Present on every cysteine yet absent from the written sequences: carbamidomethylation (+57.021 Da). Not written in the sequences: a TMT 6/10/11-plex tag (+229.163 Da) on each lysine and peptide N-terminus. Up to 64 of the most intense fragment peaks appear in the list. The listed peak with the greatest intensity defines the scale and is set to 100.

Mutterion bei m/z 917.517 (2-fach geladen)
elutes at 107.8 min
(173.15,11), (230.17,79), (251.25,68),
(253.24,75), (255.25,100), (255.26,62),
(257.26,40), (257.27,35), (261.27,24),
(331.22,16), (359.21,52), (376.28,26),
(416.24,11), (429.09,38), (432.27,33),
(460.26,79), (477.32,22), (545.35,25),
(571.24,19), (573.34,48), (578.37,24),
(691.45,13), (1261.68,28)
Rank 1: ETLPTEQDLTTK
Match probability: 99%
Lower-ranked matches: none in contention
PTMs: only the fixed ones
Elemental formula: C74[13C]8H138N16[15N]2O28
Theoretical neutral mass: 1833.0137 Da
Intensity explained: 50%
Bond coverage: 7 of 11
Source protein: Proteasome subunit alpha type-1 (A0A3Q2D331)
Position in protein: 172-183
Protein's organism: Cyprinodon variegatus
Observed mass: 1833.019 Da
Stretches of unproven order: P4-D8
Peak annotations: 230.17: whole tag | 331.22: a1 | 359.21: b1 | 376.28: y1 | 432.27: a2 | 460.26: b2 | 477.32: y2 | 545.35: a3 | 571.24: int. PTEQD | 573.34: b3 | 578.37: y3 | 691.45: y4 | 1261.68: y9

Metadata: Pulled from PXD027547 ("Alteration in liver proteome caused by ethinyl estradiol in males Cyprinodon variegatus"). Sampled organism(s): Cyprinodon variegatus. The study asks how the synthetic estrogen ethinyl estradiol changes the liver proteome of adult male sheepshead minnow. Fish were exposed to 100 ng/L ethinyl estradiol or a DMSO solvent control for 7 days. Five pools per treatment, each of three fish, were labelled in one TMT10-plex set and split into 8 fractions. Sample details: run type: fraction series; material: liver; sex: male; TMT mix: 5 ethinyl estradiol 100 ng/L pools and 5 solvent control (DMSO) pools; time: 7 days exposure. Cleaved with trypsin. MS instrument: LTQ Orbitrap Elite.